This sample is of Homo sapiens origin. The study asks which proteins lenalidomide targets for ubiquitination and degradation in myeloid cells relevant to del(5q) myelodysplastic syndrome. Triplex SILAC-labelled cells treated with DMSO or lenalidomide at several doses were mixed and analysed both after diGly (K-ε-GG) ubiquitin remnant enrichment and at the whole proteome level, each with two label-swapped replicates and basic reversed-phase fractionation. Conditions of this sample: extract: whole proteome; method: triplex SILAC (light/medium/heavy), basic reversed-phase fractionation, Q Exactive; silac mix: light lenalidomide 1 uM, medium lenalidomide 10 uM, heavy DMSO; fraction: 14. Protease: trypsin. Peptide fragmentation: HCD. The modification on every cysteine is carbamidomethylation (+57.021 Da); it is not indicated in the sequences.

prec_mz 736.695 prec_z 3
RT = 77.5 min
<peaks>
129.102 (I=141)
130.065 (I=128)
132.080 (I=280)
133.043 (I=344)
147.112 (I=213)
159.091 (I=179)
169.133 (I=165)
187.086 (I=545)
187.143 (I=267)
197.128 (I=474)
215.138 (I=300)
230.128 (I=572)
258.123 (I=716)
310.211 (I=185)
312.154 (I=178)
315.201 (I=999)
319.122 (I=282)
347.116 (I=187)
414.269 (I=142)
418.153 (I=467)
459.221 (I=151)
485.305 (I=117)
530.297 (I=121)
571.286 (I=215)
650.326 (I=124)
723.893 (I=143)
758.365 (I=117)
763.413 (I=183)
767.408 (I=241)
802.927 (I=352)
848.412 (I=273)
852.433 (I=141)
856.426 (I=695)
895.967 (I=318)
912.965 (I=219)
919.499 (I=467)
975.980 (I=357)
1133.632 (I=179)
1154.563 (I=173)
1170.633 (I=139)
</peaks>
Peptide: AWCWASYLEEEKAVAVPAK [99%]
Modified residues: only the fixed ones
Molecular formula: C102H150N24O29S
Calculated monoisotopic mass: 2207.0721 Da
Share of listed intensity explained: 57%
Cleavages seen: 10 of 18
Source protein: Lethal(3)malignant brain tumor-like protein 3 (L3MBTL3, Q96JM7)
Species: Homo sapiens
Neutral mass: 2207.063 Da
Fragment annotation: 129.102: y1-H2O+, 133.043: C(cam) immonium, 147.112: y1+, 159.091: W immonium, 169.133: int. VP-CO, 197.128: int. VP, 230.128: a2+, 258.123: b2+, 315.201: y3+, 319.122: int. WC-CO, 347.116: int. WC, 414.269: y4+, 418.153: b3+, 485.305: y5+, 723.893: y13++, 767.408: y14++, 802.927: y15++, 895.967: y16++, 975.980: y17++, 1170.633: y11+